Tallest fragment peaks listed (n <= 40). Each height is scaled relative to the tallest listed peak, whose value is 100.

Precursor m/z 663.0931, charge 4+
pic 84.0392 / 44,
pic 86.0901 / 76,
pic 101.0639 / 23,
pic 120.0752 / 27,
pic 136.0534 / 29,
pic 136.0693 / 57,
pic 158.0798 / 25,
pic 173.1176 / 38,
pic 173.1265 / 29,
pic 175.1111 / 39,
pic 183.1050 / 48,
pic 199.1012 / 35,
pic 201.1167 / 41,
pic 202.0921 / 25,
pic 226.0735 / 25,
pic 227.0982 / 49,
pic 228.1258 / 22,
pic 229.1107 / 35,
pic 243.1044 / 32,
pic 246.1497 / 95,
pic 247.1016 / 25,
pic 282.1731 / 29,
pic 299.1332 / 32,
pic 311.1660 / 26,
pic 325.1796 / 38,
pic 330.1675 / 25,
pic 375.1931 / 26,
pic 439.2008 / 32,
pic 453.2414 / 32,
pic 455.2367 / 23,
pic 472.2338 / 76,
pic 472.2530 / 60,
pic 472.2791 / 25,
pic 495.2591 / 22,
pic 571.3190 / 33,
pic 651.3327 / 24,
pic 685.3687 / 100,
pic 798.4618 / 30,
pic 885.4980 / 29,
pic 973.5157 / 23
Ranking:
  VTVEYYGAQTPLNQLSSINVPEAR [possible]
Observed mass: 2648.343 Da
Assignments:
a2 173.1265
y3 375.1931
y4 472.2530
y5 571.3190
y6 685.3687
y7 798.4618

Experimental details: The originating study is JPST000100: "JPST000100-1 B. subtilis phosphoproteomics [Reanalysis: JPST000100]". The sample was obtained from Bacillus subtilis. Sample details: extract: phosphopeptide enrichment. Proteins were subjected to digestion with trypsin. MS used: TripleTOF 5600.